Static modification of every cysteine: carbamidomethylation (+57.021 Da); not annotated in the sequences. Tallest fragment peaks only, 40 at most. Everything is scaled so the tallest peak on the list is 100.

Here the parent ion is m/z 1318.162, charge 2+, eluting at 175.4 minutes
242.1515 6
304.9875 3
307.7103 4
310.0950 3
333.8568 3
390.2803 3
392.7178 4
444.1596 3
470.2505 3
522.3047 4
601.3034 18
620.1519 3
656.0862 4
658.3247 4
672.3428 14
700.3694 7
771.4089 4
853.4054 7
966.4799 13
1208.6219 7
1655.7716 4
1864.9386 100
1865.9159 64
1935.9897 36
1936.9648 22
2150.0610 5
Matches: {"VAAMLDVAPLSDIMEILSEDTFVR": "good"}
Modifications: none
Monoisotopic mass: 2634.3285 Da
Matched intensity: 59%
Backbone bonds with an ion: 9 of 23
Species: Nematostella vectensis
Precursor neutral mass: 2634.309 Da
Residues whose order the peaks leave open: V1-A3, M4-L5, P9-M14, E15-I16, S18-D20, T21-R24
Fragment assignments:
242.1515 6 = b3+
304.9875 3 = none
307.7103 4 = none
310.0950 3 = none
333.8568 3 = none
390.2803 3 = none
392.7178 4 = none
444.1596 3 = none
470.2505 3 = none
522.3047 4 = y4+
601.3034 18 = b6+
620.1519 3 = none
656.0862 4 = none
658.3247 4 = none
672.3428 14 = none
700.3694 7 = b7+
771.4089 4 = b8+
853.4054 7 = y7+
966.4799 13 = y8+
1208.6219 7 = y10+
1655.7716 4 = none
1864.9386 100 = y16+
1865.9159 64 = none
1935.9897 36 = y17+
1936.9648 22 = none
2150.0610 5 = y19+

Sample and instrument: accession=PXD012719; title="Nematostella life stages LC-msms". The biological material was derived from Nematostella vectensis. Enzyme used for proteolysis: trypsin. Peptides were fragmented with HCD and the spectra were recorded on Q Exactive.